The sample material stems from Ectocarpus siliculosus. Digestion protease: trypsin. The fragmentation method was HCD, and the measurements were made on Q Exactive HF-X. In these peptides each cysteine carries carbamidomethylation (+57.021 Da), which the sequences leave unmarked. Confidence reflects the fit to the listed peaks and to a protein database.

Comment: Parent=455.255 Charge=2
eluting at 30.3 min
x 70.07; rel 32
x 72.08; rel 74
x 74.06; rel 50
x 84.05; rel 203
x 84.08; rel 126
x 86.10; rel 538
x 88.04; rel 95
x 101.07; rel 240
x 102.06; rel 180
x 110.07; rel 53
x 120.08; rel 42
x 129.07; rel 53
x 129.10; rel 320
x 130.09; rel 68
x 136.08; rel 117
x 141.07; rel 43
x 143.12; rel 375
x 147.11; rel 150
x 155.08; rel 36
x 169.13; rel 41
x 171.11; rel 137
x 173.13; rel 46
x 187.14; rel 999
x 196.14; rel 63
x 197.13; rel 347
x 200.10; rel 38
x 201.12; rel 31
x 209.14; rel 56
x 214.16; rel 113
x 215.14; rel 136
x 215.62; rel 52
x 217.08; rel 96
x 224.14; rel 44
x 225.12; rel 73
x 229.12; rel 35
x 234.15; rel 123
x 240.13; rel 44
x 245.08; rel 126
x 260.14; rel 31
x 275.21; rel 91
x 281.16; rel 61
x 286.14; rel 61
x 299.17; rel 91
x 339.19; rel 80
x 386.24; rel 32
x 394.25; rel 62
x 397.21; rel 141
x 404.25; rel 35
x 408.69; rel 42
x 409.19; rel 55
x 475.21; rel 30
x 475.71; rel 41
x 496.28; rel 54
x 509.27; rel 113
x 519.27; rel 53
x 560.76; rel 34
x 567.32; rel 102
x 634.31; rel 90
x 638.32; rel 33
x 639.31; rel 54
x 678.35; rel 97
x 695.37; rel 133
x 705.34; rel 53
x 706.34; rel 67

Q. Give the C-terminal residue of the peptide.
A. Lysine (K).

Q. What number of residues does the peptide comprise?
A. 8 residues in total.

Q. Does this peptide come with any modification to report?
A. Nope.

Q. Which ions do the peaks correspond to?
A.
| m/z | ion |
|---|---|
| 147.11 | y1 |
| 234.15 | y2 |
| 397.21 | y3 |
| 567.32 | y5 |
| 695.37 | y6 |
| 215.14 | b2 |
| 129.10 | y1-H2O |
| 130.09 | y1-NH3 |
| 678.35 | y6-NH3 |
| 339.19 | y6-H2O++ |
| 197.13 | b2-H2O |
| 74.06 | a1 |
| 187.14 | a2 |
| 143.12 | AV-CO internal |
| 171.11 | AV internal |
| 200.10 | QA internal |
| 72.08 | imm(V) |
| 84.05 | imm(Q-NH3) |
| 84.08 | imm(K-NH3) |
| 86.10 | imm(L/I) |
| 101.07 | imm(Q) |
| 136.08 | imm(Y) |

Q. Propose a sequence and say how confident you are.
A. TLQAVYSK
Match probability: 99%
Probably co-isolated: QLGLDEADDEKK (3+), giving y2 275.21, b3 299.17, y3 404.25, y4 519.27, y5 634.31, y6 705.34